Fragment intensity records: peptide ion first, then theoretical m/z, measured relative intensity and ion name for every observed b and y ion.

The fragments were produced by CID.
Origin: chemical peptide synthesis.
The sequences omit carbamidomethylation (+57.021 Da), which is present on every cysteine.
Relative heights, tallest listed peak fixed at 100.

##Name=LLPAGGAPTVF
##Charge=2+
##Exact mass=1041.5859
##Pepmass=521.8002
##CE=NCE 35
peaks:
166.086 / 30 (y1), 227.175 / 8 (b2), 265.155 / 7 (y2), 324.228 / 5 (b3)
366.202 / 3 (y3), 395.265 / 38 (b4), 452.287 / 5 (b5), 463.255 / 87 (y4)
509.308 / 40 (b6), 534.292 / 36 (y5), 580.345 / 100 (b7), 591.314 / 7 (y6)
648.335 / 70 (y7), 677.398 / 4 (b8), 719.372 / 2 (y8), 778.446 / 6 (b9)
816.425 / 11 (y9), 877.514 / 71 (b10), 929.509 / 7 (y10)

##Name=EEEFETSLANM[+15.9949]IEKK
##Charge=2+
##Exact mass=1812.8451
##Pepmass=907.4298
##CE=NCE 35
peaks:
275.208 / 3 (y2), 388.135 / 3 (b3), 404.250 / 1 (y3), 517.334 / 5 (y4)
535.203 / 4 (b4), 575.810 / 4 (y10^2+), 640.332 / 3 (y11^2+), 664.246 / 5 (b5)
713.866 / 10 (y12^2+), 765.294 / 4 (b6), 778.413 / 21 (y6), 834.377 / 5 (b14^2+)
849.450 / 100 (y7), 852.326 / 3 (b7), 962.534 / 7 (y8), 965.410 / 1 (b8)
1036.447 / 3 (b9), 1049.566 / 11 (y9), 1150.490 / 15 (b10), 1279.656 / 8 (y11)
1297.525 / 3 (b11), 1426.725 / 3 (y12), 1539.652 / 3 (b13)

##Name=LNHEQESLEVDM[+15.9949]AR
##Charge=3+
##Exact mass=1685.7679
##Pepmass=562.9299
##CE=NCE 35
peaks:
175.119 / 7 (y1), 183.100 / 2 (b3^2+), 228.134 / 2 (b2), 246.156 / 7 (y2)
254.613 / 2 (y4^2+), 304.147 / 12 (y5^2+), 365.193 / 3 (b3), 368.668 / 6 (y6^2+)
376.172 / 5 (b6^2+), 393.191 / 13 (y3), 419.688 / 13 (b7^2+), 425.210 / 29 (y7^2+)
468.726 / 28 (y8^2+), 476.230 / 44 (b8^2+), 494.236 / 2 (b4), 508.218 / 71 (y4)
533.248 / 13 (y9^2+), 540.751 / 100 (b9^2+), 590.286 / 49 (b10^2+), 597.277 / 2 (y10^2+)
607.287 / 88 (y5), 622.294 / 6 (b5), 647.799 / 8 (b11^2+), 721.317 / 15 (b12^2+)
730.328 / 1 (y12^2+), 736.329 / 65 (y6), 751.337 / 14 (b6), 756.835 / 6 (b13^2+)
838.369 / 14 (b7), 849.413 / 50 (y7), 936.445 / 2 (y8), 951.453 / 17 (b8)
1080.496 / 10 (b9)

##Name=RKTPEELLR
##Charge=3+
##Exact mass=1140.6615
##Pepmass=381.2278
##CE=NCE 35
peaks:
175.119 / 20 (y1), 193.629 / 4 (b3^2+), 201.147 / 2 (y3^2+), 242.156 / 8 (b4^2+)
285.203 / 44 (b2), 288.203 / 35 (y2), 306.677 / 36 (b5^2+), 371.198 / 19 (b6^2+)
378.716 / 1 (y6^2+), 386.251 / 6 (b3), 401.287 / 62 (y3), 427.740 / 10 (b7^2+)
429.240 / 6 (y7^2+), 484.282 / 4 (b8^2+), 493.287 / 5 (y8^2+), 530.330 / 100 (y4)
612.346 / 4 (b5), 659.372 / 24 (y5), 741.389 / 2 (b6), 756.425 / 12 (y6)
857.473 / 2 (y7)

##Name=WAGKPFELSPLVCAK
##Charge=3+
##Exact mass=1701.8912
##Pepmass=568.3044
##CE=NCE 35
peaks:
258.124 / 9 (b2), 315.145 / 2 (b3), 344.184 / 92 (b6^2+), 378.181 / 7 (y3)
387.713 / 27 (y7^2+), 408.706 / 5 (b7^2+), 443.240 / 6 (b4), 444.255 / 7 (y8^2+)
465.248 / 10 (b8^2+), 477.249 / 25 (y4), 508.776 / 67 (y9^2+), 540.293 / 17 (b5)
557.290 / 46 (b10^2+), 590.333 / 10 (y5), 613.832 / 3 (b11^2+), 630.836 / 5 (y11^2+)
663.366 / 4 (b12^2+), 687.361 / 100 (b6), 694.884 / 4 (y12^2+), 723.395 / 62 (y13^2+)
743.382 / 4 (b13^2+), 758.913 / 32 (y14^2+), 774.418 / 21 (y7), 778.900 / 5 (b14^2+)
816.404 / 8 (b7), 887.502 / 6 (y8), 929.488 / 12 (b8), 1016.544 / 24 (y9)

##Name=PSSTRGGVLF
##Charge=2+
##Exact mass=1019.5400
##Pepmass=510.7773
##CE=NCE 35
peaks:
166.086 / 21 (y1), 185.092 / 6 (b2), 265.140 / 1 (b5^2+), 279.170 / 17 (y2)
293.651 / 2 (b6^2+), 322.162 / 3 (b7^2+), 371.696 / 24 (b8^2+), 373.172 / 2 (b4)
378.239 / 1 (y3), 418.735 / 17 (y8^2+), 428.238 / 100 (b9^2+), 435.260 / 2 (y4)
462.251 / 4 (y9^2+), 492.282 / 38 (y5), 529.273 / 7 (b5), 586.294 / 1 (b6)
643.316 / 3 (b7), 648.383 / 3 (y6), 742.384 / 42 (b8), 749.430 / 3 (y7)
836.462 / 18 (y8), 855.468 / 40 (b9), 923.495 / 11 (y9)

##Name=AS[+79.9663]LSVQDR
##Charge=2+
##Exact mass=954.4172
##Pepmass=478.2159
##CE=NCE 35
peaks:
175.119 / 34 (y1), 239.043 / 17 (b2), 259.140 / 4 (y4^2+), 290.146 / 39 (y2)
302.656 / 8 (y5^2+), 352.127 / 17 (b3), 359.198 / 8 (y6^2+), 418.204 / 92 (y3)
439.159 / 44 (b4), 442.697 / 22 (y7^2+), 517.273 / 49 (y4), 538.227 / 19 (b5)
604.305 / 100 (y5), 666.286 / 12 (b6), 717.389 / 38 (y6), 781.313 / 16 (b7)